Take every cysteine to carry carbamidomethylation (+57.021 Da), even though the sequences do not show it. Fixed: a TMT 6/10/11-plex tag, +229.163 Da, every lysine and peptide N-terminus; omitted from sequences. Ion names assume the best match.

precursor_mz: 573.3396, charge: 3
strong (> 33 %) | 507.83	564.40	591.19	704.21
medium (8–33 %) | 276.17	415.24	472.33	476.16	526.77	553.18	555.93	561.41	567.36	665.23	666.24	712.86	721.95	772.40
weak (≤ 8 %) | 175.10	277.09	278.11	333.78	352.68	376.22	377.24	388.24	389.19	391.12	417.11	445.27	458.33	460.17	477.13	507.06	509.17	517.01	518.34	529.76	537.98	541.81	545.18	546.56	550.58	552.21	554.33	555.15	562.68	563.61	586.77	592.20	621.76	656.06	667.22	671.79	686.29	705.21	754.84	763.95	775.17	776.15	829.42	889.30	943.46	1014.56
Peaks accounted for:
175.10,y1
276.17,y2
389.19,y3
476.16,y4
591.19,y5
704.21,y6
352.68,y6^2+
388.24,y7^2+
889.30,y8
445.27,y8^2+
526.77,y9^2+
553.18,b3
666.24,b4
829.42,b5
415.24,b5^2+
943.46,b6
472.33,b6^2+
1014.56,b7
507.83,b7^2+
564.40,b8^2+
621.76,b9^2+
665.23,b10^2+
721.95,b11^2+
772.40,b12^2+
555.15,b8-18^2+
712.86,b11-18^2+
567.36,precursor-18^3+
477.13,y4 iso1
554.33,b3 iso1
592.20,y5 iso1
667.22,b4 iso1
705.21,y6 iso1
Candidate sequences:
1) PLIIYNAIDSLTR (0.99)
Elemental formula: C76[13C]4H133N18[15N]O22
Theoretical neutral mass: 1716.9977 Da
Precursor error: -0.4 ppm
Matched intensity: 80%
From protein: Guanine nucleotide-binding protein G(z) subunit alpha (Gnaz, O70443)
Residues: 71-83
Measured neutral mass: 1716.997 Da

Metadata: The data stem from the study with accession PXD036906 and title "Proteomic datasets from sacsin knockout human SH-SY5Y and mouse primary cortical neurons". Species sampled: Mus musculus. Digested with trypsin. The technique used to fragment the peptides was CID. Expect fragment mass errors of up to 0.5 m/z.